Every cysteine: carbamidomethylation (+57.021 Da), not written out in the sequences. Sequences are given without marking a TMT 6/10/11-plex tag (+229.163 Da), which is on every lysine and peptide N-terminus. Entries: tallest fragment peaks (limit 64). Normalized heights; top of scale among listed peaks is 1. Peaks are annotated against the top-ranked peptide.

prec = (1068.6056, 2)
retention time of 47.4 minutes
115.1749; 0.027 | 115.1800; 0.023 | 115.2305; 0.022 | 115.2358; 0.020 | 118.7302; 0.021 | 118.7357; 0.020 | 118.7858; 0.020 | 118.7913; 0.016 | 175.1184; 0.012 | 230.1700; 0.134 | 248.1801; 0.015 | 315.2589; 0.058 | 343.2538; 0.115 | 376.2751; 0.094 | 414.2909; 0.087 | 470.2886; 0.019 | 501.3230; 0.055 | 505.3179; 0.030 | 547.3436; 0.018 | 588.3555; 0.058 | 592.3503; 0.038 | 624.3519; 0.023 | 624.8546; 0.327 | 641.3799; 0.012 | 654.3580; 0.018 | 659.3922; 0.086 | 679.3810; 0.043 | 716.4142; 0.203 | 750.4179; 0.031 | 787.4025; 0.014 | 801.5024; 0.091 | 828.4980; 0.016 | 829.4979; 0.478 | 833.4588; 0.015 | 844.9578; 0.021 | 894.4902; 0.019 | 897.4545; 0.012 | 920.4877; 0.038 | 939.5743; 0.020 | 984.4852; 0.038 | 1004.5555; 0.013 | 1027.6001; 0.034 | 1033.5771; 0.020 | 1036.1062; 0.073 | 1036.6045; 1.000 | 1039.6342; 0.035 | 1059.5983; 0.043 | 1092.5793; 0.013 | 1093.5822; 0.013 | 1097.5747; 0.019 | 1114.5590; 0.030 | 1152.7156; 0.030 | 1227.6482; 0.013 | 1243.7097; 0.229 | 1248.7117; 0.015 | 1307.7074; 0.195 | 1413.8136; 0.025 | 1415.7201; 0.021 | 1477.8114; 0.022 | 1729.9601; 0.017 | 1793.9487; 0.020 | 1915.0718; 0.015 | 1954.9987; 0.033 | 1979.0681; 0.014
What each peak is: 376.2751 is y1, 505.3179 is y2, 592.3503 is y3, 679.3810 is y4, 750.4179 is y5, 897.4545 is y6, 984.4852 is y7, 1097.5747 is y8, 1307.7074 is y10, 654.3580 is y10²⁺, 1477.8114 is y12, 1793.9487 is y16, 343.2538 is b1, 414.2909 is b2, 501.3230 is b3, 588.3555 is b4, 659.3922 is b5, 716.4142 is b6, 829.4979 is b7, 1039.6342 is b9, 1152.7156 is b10, 833.4588 is y6-CH4SO, 920.4877 is y7-CH4SO, 1033.5771 is y8-CH4SO, 1243.7097 is y10-CH4SO, 1413.8136 is y12-CH4SO, 1729.9601 is y16-CH4SO, 641.3799 is b5-H2O, 315.2589 is a1, 801.5024 is a7, 1036.6045 is precursor-CH4SO²⁺, 1059.5983 is precursor-H2O²⁺, 230.1700 is tag ion
Shortlist:
1) IASSAGIPLLSM(+15.99)ASSEK: 99%
Mods: oxidation on M12
Chemical formula: C87[13C]8H164N20[15N]2O30S
Mass error: +2.5 ppm
Explained intensity: 78%
Bonds covered: 15 of 16
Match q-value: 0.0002
Neutral mass: 2135.197 Da

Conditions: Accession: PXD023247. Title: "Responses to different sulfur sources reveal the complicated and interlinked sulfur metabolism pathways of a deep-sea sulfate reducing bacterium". Source species: Oceanidesulfovibrio marinus. Sample details: run type: fraction series; strain: CS1; material: cells. Proteins were digested with trypsin. The peptide ions were fragmented by HCD; the mass spectrometer was Q Exactive Plus.